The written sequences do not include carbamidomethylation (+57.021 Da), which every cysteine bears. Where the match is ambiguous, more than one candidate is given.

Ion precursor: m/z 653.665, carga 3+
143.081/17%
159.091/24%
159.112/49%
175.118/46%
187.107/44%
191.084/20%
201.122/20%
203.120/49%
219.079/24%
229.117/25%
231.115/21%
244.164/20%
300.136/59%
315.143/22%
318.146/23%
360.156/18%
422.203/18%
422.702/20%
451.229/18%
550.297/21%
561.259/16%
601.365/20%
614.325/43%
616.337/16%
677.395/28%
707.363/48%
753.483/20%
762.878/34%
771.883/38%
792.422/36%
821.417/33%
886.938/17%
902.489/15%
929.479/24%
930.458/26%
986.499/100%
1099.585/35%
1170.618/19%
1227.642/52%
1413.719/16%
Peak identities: 175.118 y1, 451.229 y3, 677.395 y5, 792.422 y6, 929.479 y7, 986.499 y8, 1099.585 y9, 550.297 y9²⁺, 1170.618 y10, 1227.642 y11, 614.325 y11²⁺, 1413.719 y12, 707.363 y12²⁺, 771.883 y13²⁺, 821.417 y14²⁺, 886.938 y15²⁺, 930.458 y16²⁺, 187.107 b2, 318.146 b3, 762.878 y13-H2O²⁺, 300.136 b3-H2O, 159.112 a2, 191.084 internal SM-CO, 201.122 internal VE-CO, 203.120 internal MV-CO, 219.079 internal SM, 229.117 internal VE, 231.115 internal MV, 315.143 internal WGA, 360.156 internal MVE, 159.091 W immonium
Top hit: VSMVEWGAIGHDLLFER (confidence 99%)
Modified residues: none | Molecular formula: C89H135N23O25S | Explained intensity: 86% | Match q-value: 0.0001 | Protein: DUF4440 domain-containing protein (TRIADDRAFT_63785, B3RT32) | Measured neutral mass: 1957.973 Da | Order not shown by the fragments: F15-E16

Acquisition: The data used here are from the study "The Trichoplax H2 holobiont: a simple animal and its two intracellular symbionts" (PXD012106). The sample was obtained from Trichoplax sp. H2. Sample conditions: material: whole animals. Digested with trypsin. The fragmentation method was HCD, and the measurements were made on Q Exactive.